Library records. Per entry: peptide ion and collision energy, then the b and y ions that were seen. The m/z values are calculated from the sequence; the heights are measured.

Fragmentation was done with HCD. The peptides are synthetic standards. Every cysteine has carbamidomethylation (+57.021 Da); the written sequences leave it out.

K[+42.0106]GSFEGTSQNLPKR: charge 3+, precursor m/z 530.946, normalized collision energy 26
175.119 70 y1
228.134 440 b2
257.179 30 y4 2+
303.214 30 y2
315.166 250 b3
375.177 30 b7 2+
400.267 549 y3
421.746 140 y7 2+
472.270 60 y8 2+
500.780 440 y9 2+
513.351 170 y4
565.302 420 y10 2+
591.277 130 b5
596.286 40 b11 2+
627.394 290 y5
638.836 639 y11 2+
682.352 999 y12 2+
710.863 989 y13 2+
755.452 70 y6
842.484 60 y7
964.437 60 b9
1000.553 50 y9
1078.480 70 b10

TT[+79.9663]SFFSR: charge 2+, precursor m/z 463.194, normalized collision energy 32
175.119 110 y1
262.151 240 y2
278.648 20 y4 2+
283.069 10 b2
409.219 999 y3
556.288 400 y4
643.320 260 y5

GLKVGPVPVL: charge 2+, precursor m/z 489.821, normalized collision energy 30
132.102 130 y1
171.113 30 b2
231.170 50 y2
276.679 30 b6 2+
299.208 30 b3
326.213 40 b7 2+
328.223 599 y3
374.739 270 b8 2+
398.276 80 b4
424.274 20 b9 2+
455.298 50 b5
524.344 10 y5
552.350 40 b6
581.366 10 y6
651.419 999 b7
680.434 20 y7
808.529 100 y8
847.540 120 b9

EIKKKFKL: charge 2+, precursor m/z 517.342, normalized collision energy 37
132.102 268 y1
243.134 125 b2
260.197 963 y2
396.279 482 y6 2+
407.265 428 y3
451.795 963 b7 2+
452.821 250 y7 2+
499.324 357 b4
535.360 820 y4
627.419 178 b5
663.455 999 y5
774.487 214 b6
791.550 999 y6
902.582 161 b7